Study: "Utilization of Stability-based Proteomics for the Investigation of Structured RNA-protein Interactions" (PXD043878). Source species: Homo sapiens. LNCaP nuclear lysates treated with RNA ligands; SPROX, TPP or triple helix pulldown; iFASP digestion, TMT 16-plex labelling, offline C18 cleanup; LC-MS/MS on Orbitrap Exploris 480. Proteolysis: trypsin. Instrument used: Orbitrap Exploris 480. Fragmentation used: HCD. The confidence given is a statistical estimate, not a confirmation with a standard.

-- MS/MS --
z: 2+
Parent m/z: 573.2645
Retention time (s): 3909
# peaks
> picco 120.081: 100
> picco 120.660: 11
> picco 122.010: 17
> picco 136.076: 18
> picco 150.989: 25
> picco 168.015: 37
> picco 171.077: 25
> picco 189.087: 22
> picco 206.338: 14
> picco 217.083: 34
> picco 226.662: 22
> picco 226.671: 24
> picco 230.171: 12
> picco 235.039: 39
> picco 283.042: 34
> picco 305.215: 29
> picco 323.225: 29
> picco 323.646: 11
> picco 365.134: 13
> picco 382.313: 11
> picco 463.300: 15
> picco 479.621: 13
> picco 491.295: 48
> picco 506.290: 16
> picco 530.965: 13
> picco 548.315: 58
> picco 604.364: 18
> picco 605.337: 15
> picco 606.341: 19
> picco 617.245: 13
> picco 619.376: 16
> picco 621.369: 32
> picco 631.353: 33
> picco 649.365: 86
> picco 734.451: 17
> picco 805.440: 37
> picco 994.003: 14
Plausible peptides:
  (tmtpro)-WGTLTDC(mmts) (highly likely, 95%)
PTMs: a TMTpro tag on the N-terminus and methylthio (MMTS) blocking on C7
Formula: C43[13C]7H77N9[15N]2O15S2
Monoisotopic mass: 1144.5218 Da
Error: -6.4 ppm
Explained intensity: 37%
Cleavages seen: 5 of 6
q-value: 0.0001
Specificity: one end was not made by the enzyme
Stretches of unproven order: L4-T5
Peaks accounted for:
mz,ion
168.015,y1
283.042,y2
305.215,cleaved tag
463.300,a1
491.295,b1
548.315,b2
621.369,a3
631.353,b3-H2O
649.365,b3